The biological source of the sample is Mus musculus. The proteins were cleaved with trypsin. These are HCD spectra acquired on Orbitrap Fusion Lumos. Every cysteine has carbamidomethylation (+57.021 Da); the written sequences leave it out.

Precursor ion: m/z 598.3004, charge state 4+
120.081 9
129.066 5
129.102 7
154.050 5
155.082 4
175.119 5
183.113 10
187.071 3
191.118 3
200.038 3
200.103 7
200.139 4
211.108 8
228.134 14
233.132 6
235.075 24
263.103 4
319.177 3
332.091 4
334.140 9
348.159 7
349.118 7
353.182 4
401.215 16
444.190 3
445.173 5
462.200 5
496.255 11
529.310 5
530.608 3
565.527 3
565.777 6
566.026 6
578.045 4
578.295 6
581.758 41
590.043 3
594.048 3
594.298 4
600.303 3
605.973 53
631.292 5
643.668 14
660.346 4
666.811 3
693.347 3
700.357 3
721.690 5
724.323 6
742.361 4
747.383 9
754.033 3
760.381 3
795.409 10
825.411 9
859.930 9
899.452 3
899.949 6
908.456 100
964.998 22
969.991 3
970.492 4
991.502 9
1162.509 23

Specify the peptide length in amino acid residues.
Its length is 20 residues.

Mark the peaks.
175.119 y1 +R
401.215 y3 +PE
529.310 y4 +K
660.346 y5 +M
747.383 y6 +S
991.502 y8 +PF
496.255 y8^2
795.409 y13^2
530.608 y13^3
859.930 y14^2 +E
908.456 y15^2 +P
605.973 y15^3
964.998 y16^2 +L
643.668 y16^3
721.690 y18^3 +SM[Oxidation]
228.134 b2 +LN
462.200 b4 +SM[Oxidation]
899.452 y15-18^2
899.949 y15-17^2
211.108 b2-17
444.190 b4-18
445.173 b4-17
200.139 a2
594.048 precursor-17^4
235.075 internal-SM[Oxidation]
348.159 internal-SM[Oxidation]L
349.118 internal-NSM[Oxidation]
120.081 F immonium
594.298 precursor-17^4+i

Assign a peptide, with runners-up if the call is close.
LNSM[Oxidation]LPEAERLEPFSMKPER [high]

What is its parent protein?
BLOC-1-related complex subunit 5 (Borcs5, Q9D920), residues 173 to 192.

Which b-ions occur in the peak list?
b2 and b4.

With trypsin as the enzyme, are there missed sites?
Yes, 1: after R10.

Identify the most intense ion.
Identity of m/z 908.456: y15^2 - the last 15 residues (PEAERLEPFSMKPER), charge 2+.